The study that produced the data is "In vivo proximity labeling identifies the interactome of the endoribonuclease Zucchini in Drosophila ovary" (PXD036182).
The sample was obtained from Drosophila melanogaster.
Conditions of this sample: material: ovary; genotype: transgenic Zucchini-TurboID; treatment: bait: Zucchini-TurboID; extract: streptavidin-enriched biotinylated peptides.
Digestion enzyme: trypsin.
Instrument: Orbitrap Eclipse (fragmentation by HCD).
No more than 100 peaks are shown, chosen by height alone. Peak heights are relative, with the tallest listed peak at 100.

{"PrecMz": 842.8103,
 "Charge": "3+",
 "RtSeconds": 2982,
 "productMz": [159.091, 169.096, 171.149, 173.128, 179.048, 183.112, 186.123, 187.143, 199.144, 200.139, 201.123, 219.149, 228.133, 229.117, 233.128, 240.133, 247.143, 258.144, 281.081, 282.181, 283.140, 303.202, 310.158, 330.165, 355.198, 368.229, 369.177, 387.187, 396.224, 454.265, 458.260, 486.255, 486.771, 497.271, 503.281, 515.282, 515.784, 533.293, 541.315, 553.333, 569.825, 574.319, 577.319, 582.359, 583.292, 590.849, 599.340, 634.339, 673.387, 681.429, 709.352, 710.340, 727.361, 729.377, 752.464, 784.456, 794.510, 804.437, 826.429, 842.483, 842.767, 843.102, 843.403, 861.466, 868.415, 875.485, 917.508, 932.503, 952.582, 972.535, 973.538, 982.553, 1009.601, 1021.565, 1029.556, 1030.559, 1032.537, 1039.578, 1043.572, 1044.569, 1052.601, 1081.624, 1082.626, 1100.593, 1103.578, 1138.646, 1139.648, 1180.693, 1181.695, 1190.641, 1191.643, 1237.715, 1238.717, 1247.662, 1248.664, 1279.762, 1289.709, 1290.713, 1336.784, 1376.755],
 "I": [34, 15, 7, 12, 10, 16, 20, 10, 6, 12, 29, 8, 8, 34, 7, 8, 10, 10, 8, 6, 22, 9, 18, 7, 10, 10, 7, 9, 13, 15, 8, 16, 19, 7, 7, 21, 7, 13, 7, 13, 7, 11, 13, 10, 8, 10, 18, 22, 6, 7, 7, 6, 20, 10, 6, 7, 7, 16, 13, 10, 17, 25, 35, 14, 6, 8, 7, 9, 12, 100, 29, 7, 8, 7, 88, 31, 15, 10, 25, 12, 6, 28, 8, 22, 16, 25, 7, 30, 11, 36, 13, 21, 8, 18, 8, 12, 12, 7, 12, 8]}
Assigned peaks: 1029.56 y9, 229.12 b2, 1030.56 y9 isotope, 1180.69 b12, 201.12 a2, 1081.62 b11, 1100.59 y10, 283.14 int. PAN, 634.34 y5, 515.28 y9++, 186.12 y1-H2O, 1247.66 y11, 599.34 b6, 486.26 b5, 454.27 int. PGTVV, 861.47 y7, 533.29 y4, 553.33 int. PGTVVV, 396.22 int. PANI, 1279.76 b13, 1181.70 b12 isotope, 355.20 int. PGTV, 1039.58 b21-NH3++, 590.85 b12++, 258.14 y4-H2O++, 303.20 y2, 932.50 y8, 387.19 b4, 240.13 int. APA, 1082.63 b11 isotope, 1248.66 y11 isotope, 458.26 a5, 497.27 int. PANIT, 541.32 b11++, 369.18 b4-H2O, 982.55 b10, 515.78 y9++ isotope, 330.17 b3
Candidates:
1. VETGVLKPGTVVVFAPANITTEVK(+57.02) (less likely, 30%)
2. VETGVLK(+57.02)PGTVVVFAPANITTEVK (less likely, 30%)
3. VETGVLKPGTVVVFAPANITTE(+57.02)VK (less likely, 10%)
Positional isomers that this scan does not fully resolve.
Measured neutral mass: 2525.409 Da